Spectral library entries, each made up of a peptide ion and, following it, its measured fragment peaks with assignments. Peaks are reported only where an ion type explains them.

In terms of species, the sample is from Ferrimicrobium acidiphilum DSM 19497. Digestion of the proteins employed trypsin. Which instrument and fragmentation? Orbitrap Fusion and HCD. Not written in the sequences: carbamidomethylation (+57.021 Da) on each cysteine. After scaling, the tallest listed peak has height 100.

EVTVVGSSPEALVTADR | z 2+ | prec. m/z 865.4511
(175.118,5) (y1)
(201.123,10) (a2)
(229.118,7) (b2)
(282.181,2) (VTV-18 internal)
(300.192,3) (VTV internal)
(312.155,22) (b3-18)
(330.166,14) (b3)
(401.240,5) (a4)
(411.224,30) (b4-18)
(429.235,17) (b4)
(462.231,8) (y4)
(486.259,4) (y9^2)
(500.308,2) (a5)
(510.292,6) (b5-18)
(528.303,5) (b5)
(561.299,4) (y5)
(567.313,2) (b6-18)
(651.339,3) (y13^2)
(674.385,3) (y6)
(741.381,2) (b8-18)
(745.421,5) (y7)
(971.516,48) (y9)
(1058.548,20) (y10)
(1145.579,21) (y11)
(1184.597,4) (y12-18)
(1202.602,100) (y12)
(1284.655,2) (y13-17)
(1301.669,50) (y13)
(1400.738,6) (y14)
(1501.780,3) (y15)
(1502.782,4) (y15 iso1)
Estimated probability: 99%

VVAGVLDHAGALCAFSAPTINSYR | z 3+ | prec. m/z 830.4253
(171.149,6) (a2)
(199.145,6) (b2)
(425.725,20) (y7^2)
(461.245,4) (y8^2)
(539.261,4) (y4)
(632.328,7) (b13^2)
(667.848,5) (b14^2)
(753.388,7) (y6)
(775.890,4) (b16-18^2)
(850.442,100) (y7)
(919.495,3) (b10)
(921.479,25) (y8)
(990.529,13) (b11)
(1008.509,38) (y9)
(1032.508,4) (y19^2)
(1103.621,18) (b12)
(1110.554,3) (y21^2)
(1137.562,4) (y10-18)
(1146.065,17) (y22^2)
(1155.579,17) (y10)
(1226.610,8) (y11)
(1263.649,6) (b13)
(1334.686,14) (b14)
(1386.656,3) (y12)
(1481.768,4) (b15)
(1568.776,3) (b16)
(1621.821,3) (b17-18)
(1639.814,9) (b17)
Estimated probability: 99%